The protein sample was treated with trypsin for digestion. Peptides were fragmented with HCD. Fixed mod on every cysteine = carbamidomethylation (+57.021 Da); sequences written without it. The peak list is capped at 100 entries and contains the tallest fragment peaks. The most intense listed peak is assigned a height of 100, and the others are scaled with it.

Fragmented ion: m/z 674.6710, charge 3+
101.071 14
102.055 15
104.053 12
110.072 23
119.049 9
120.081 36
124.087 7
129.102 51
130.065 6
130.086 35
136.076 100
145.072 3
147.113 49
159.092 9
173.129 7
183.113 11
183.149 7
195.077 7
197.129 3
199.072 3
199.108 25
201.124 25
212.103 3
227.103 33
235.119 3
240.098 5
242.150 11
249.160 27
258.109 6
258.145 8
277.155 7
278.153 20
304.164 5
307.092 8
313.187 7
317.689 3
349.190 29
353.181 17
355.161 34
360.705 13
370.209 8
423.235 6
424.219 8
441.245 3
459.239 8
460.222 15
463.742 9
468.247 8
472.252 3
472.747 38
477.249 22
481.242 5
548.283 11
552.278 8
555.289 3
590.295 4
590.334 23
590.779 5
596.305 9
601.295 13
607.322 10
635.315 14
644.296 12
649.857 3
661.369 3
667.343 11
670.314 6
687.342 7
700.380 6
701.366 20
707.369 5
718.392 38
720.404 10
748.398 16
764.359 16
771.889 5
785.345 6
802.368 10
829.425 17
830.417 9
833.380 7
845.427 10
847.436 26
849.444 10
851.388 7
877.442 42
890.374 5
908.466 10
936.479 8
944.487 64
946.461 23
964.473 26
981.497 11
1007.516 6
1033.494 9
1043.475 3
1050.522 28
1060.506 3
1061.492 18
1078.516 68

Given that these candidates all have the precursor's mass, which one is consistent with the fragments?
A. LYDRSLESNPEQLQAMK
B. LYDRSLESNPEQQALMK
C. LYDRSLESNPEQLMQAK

A; LYDRSLESNPEQLQAMK. b and y ions matched to peaks: 17 for A, 15 for B and 15 for C.

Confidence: very high
Matched peaks:
y1 147.113
y2 278.153
y3 349.190
y4 477.249
y5 590.334
y6 718.392
y7 847.436
y7²⁺ 424.219
y8 944.487
y8²⁺ 472.747
b2 277.155
b4 548.283
b5 635.315
b6 748.398
b7 877.442
b8 964.473
b9 1078.516
y1-H2O 129.102
y1-NH3 130.086
y4-H2O 459.239
y4-NH3 460.222
y6-NH3 701.366
y7-H2O 829.425
y8-H2O²⁺ 463.742
b8-H2O 946.461
b9-H2O 1060.506
b9-NH3 1061.492
b11-NH3²⁺ 644.296
a2 249.160
a5 607.322
a6 720.404
a7 849.444
a8 936.479
a9 1050.522
SL-CO internal 173.129
SL-H2O internal 183.113
PE-CO internal 199.108
SL internal 201.124
NP internal 212.103
PE internal 227.103
EQ-H2O internal 240.098
QL internal 242.150
EQ internal 258.109
LQA internal 313.187
PEQ internal 355.161
QLQ internal 370.209
QLQA internal 441.245
PEQL internal 468.247
DRSL internal 472.252
PEQLQ internal 596.305
PEQLQA internal 667.343
imm. Q 101.071
imm. E 102.055
imm. M 104.053
imm. Y 136.076